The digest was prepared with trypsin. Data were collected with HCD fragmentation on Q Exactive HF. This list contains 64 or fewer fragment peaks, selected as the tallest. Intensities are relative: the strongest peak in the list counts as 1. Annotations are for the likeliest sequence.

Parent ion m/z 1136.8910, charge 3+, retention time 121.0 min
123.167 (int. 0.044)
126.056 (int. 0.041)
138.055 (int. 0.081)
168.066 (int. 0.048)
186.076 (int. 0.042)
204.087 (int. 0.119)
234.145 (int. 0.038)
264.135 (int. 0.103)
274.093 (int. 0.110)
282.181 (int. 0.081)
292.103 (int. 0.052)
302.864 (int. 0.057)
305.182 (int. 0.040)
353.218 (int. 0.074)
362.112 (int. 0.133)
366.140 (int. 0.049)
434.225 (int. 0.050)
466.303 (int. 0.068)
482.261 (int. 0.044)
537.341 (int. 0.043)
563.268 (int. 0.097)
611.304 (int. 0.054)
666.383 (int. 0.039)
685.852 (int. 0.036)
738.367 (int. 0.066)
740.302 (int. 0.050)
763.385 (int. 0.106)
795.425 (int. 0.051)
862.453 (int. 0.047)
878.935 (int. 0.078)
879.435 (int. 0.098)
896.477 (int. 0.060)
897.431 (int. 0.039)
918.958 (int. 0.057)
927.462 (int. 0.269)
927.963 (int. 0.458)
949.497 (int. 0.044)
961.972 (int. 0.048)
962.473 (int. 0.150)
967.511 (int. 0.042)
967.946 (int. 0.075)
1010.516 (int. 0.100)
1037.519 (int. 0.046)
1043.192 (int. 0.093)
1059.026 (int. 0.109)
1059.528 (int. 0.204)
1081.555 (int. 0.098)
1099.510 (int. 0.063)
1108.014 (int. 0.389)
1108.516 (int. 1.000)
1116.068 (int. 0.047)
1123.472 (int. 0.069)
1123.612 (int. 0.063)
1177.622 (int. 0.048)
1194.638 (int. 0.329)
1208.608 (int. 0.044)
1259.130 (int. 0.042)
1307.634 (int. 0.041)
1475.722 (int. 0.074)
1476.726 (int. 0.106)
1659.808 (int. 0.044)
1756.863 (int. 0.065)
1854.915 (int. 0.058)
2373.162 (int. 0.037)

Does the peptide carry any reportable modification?
Yes, the peptide is modified: phosphorylation on S15.

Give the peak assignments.
y2 +SK: 234.145
y3 +A: 305.182
y4 +E: 434.225
y5 +E: 563.268
y7 +TV: 763.385
y8 +V: 862.453
y12: 1307.634
y14 +PA: 1475.722
y14^2: 738.367
y16 +PS: 1659.808
y17 +P: 1756.863
y17^2: 878.935
y18^2 +P: 927.462
y21^2 +PPS(+79.97): 1108.014
b3 +ALP: 282.181
b5 +LA: 466.303
b6 +A: 537.341
b7 +E: 666.383
b8 +E: 795.425
b9 +T: 896.477
b10 +A: 967.511
b11 +N: 1081.555
b12 +L: 1194.638
y19-H3PO4^2: 961.972
y21-H3PO4^2: 1059.026
y21-NH3^2: 1099.510
b10-H2O: 949.497
b12-NH3: 1177.622
internal-PLAA: 353.218
internal-PPS(+79.97): 362.112
internal-PLAAE: 482.261
internal-PLAAEE: 611.304
y17^2 isotope: 879.435
y18^2 isotope: 927.963
y21-H3PO4^2 isotope: 1059.528
y21^2 isotope: 1108.516
y14 isotope: 1476.726

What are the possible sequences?
1) ALPLAAEETANLPPS(+79.97)PPPSPASEQTVTVEEASK: 99%

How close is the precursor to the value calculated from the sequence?
Calculated m/z 1136.8868 implies an error of +3.7 ppm.

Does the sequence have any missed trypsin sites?
No missed cleavages.

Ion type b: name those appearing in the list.
b3, b5, b6, b7, b8, b9, b10, b11 and b12.